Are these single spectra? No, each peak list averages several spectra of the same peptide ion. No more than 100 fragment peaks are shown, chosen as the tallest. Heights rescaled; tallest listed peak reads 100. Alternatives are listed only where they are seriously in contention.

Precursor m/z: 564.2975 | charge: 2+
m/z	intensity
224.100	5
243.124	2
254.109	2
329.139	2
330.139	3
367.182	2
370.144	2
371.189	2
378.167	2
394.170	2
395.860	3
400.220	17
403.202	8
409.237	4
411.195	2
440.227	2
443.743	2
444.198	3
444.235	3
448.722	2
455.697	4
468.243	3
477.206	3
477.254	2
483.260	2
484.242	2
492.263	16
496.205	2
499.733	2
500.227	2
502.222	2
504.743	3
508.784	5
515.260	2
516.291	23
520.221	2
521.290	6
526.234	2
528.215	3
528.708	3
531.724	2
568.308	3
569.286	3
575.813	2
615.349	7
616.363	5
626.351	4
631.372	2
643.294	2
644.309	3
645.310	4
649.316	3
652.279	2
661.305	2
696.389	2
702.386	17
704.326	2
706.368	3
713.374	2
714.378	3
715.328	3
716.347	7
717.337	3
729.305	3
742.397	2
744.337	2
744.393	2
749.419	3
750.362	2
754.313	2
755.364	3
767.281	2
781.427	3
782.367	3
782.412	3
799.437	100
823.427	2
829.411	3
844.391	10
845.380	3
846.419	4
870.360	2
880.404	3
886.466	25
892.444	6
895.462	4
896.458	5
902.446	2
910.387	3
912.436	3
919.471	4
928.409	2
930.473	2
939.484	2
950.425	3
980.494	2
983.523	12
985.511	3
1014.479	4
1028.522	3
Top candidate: GSPSPSVLPMR (0.99)
Monoisotopic mass: 1126.5805 Da; Cleavages seen: 7 of 10; Order not fixed by the main ion series: G1-S2, P9-R11
Annotated peaks: 403.202 y3; 516.291 y4; 615.349 y5; 702.386 y6; 799.437 y7; 400.220 y7++; 886.466 y8; 443.743 y8++; 983.523 y9; 492.263 y9++; 329.139 b4; 781.427 y7-H2O; 782.412 y7-NH3; 483.260 y9-H2O++; 224.100 b3-H2O; 371.189 SPSV internal; 468.243 PSPSV internal

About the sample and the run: Biological source: Zea mays. How were the ions fragmented? By CID.